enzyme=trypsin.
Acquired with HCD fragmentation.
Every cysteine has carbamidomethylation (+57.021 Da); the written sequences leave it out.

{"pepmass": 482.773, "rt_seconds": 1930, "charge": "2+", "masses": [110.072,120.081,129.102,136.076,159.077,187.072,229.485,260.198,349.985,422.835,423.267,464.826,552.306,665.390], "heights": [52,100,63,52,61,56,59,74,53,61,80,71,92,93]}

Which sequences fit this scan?
ADLIEYLK, 99%

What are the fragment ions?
{"129.10": "y1-H2O", "136.08": "Y immonium", "159.08": "a2", "187.07": "b2", "260.20": "y2", "423.27": "y3", "552.31": "y4", "665.39": "y5"}